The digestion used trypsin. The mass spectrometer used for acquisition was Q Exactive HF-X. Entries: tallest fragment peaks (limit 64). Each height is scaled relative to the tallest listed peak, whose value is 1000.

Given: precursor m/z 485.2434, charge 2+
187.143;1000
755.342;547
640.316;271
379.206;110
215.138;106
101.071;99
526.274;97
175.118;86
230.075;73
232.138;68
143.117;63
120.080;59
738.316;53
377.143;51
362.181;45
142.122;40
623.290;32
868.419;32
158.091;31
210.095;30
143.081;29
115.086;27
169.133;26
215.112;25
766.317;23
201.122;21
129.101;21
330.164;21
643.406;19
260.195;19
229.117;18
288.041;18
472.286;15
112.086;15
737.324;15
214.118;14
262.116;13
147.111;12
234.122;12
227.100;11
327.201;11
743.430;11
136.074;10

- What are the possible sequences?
  TLDNFFGR - near certain, 99%

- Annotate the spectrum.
  175.118 is y1, 232.138 is y2, 379.206 is y3, 526.274 is y4, 640.316 is y5, 755.342 is y6, 868.419 is y7, 215.138 is b2, 330.164 is b3, 158.091 is y1-NH3, 215.112 is y2-NH3, 362.181 is y3-NH3, 623.290 is y5-NH3, 738.316 is y6-NH3, 187.143 is a2, 201.122 is internal-LD-CO, 229.117 is internal-LD, 230.075 is internal-DN, 234.122 is internal-NF-CO, 262.116 is internal-NF, 377.143 is internal-DNF, 112.086 is imm R-NH3, 120.080 is imm F

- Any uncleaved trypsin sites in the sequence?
  None were missed.

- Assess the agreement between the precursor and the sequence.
  From the calculated m/z, 485.2431, an error of +0.7 ppm follows.